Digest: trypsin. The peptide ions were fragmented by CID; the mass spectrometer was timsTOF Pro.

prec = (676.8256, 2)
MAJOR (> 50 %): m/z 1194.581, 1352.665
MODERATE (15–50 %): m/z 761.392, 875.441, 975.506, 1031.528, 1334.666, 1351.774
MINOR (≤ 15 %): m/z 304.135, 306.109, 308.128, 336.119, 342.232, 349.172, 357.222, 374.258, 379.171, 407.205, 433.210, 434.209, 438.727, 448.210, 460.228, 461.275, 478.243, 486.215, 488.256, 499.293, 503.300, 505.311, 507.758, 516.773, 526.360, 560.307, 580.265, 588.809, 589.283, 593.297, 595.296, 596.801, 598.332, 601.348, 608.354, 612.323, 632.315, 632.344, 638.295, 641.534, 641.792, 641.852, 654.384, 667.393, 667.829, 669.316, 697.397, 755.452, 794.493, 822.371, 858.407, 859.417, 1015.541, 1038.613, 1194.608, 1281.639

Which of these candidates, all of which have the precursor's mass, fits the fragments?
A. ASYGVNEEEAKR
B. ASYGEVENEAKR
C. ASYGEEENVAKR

ASYGVNEEEAKR, listed as A. Per candidate, the matched b and y ions number 6 for A, 4 for B and 3 for C.

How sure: confident
Assignments:
1352.665 → prec
1194.581 → y10
875.441 → y7
1031.528 → y9
761.392 → y6
667.829 → prec-H2O²⁺
379.171 → b4
507.758 → y9-NH3²⁺
1281.639 → y11
308.128 → internal-SYG
478.243 → b5
632.344 → y5
632.315 → y11-H2O²⁺
503.300 → y4
374.258 → y3
304.135 → b3-H2O
589.283 → y10-NH3²⁺
434.209 → internal-YGVN
357.222 → y3-NH3
859.417 → y7-NH3 13C
460.228 → b5-H2O
858.407 → y7-NH3